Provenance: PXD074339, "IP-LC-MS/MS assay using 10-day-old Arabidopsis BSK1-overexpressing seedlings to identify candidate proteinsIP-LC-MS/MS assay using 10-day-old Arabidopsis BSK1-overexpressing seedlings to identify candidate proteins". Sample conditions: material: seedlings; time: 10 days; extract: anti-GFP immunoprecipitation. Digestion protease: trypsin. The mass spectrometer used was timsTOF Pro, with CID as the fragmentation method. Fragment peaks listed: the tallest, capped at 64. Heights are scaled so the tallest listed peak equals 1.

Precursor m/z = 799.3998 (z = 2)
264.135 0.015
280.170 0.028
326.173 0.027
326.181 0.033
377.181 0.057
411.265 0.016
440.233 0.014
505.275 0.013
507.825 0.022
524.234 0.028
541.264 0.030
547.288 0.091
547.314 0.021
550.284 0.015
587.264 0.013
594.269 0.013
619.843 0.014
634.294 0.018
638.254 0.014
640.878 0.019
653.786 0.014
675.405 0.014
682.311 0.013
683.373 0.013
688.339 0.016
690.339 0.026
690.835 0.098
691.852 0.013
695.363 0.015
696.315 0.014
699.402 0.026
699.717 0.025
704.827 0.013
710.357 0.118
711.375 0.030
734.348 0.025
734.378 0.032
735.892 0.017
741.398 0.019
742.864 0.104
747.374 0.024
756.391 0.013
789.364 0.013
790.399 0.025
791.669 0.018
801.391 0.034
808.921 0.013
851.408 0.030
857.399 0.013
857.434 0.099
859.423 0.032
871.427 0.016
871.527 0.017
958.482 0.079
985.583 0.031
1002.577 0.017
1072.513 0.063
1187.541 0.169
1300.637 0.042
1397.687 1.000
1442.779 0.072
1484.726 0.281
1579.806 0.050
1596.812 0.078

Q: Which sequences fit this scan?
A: ISPLDNTFYGLSDR - 0.99

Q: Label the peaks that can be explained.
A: y3 (377.181); y5 (547.288); y6 (710.357); y7 (857.434); y8 (958.482); y9 (1072.513); y10 (1187.541); y10^2 (594.269); y11 (1300.637); y12 (1397.687); y13 (1484.726); y13^2 (742.864); b4 (411.265); b7 (741.398); y12-18^2 (690.339); y12-17^2 (690.835); y13-17^2 (734.348); b3-18 (280.170); b8-17 (871.427); precursor-18^2 (790.399); internal PLD (326.173); internal PLDNTF (688.339)

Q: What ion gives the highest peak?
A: m/z 1397.687 corresponds to y12, i.e. the last 12 residues (PLDNTFYGLSDR), charge 1+.

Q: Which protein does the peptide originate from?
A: Protein BTR1 (BTR1, Q9LZ82), residues 156 to 169 (shared; other genes: 2).